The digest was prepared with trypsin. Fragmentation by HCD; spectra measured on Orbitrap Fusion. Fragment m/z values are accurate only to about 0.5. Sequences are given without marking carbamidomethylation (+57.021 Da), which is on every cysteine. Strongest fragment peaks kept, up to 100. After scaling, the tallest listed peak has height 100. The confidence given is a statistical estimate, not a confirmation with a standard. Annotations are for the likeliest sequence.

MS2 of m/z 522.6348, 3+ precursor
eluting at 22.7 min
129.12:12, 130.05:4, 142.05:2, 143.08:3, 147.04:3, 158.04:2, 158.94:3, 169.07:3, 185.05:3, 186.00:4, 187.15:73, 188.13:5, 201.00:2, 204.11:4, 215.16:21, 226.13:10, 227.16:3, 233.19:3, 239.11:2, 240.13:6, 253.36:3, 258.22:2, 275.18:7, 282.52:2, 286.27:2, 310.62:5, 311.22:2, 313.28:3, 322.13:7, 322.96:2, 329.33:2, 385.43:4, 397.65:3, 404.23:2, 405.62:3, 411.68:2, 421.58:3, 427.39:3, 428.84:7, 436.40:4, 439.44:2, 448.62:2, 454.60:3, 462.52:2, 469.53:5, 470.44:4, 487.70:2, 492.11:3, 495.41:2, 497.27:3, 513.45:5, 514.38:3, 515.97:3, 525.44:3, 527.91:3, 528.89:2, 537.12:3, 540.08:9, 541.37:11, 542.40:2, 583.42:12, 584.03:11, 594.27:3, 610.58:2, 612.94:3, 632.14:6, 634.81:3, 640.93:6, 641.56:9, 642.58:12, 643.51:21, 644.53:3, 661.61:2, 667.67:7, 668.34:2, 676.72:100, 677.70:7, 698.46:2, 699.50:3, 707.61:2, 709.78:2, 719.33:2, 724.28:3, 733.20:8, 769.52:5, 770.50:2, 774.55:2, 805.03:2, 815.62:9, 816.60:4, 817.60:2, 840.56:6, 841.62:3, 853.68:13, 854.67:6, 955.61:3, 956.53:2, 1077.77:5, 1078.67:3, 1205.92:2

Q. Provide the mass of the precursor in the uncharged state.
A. 1564.883 Da, where the mass equals 3 times (m/z − 1.00728).

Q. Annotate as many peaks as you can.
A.
  147.04 y1 +K
  275.18 y2 +K
  643.51 y6
  853.68 y8 +PL
  427.39 y8++
  540.08 y10++ +PK
  583.42 y11++ +S
  640.93 y12++ +D
  676.72 y13++ +A
  733.20 y14++ +L
  215.16 b2 +TL
  286.27 b3 +A
  129.12 y1-H2O
  187.15 a2
  644.53 y6 isotope
  854.67 y8 isotope

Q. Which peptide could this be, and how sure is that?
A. {"TLADSPKPLPAAEKK": "very high"}

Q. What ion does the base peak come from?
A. Identity of m/z 676.72: y13++ - the last 13 residues (ADSPKPLPAAEKK), charge 2+.

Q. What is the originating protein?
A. C-type cytochrome (KEC54_01455, A0AAX3WI59), residues 168 to 182; number of other genes with the same peptide: 1.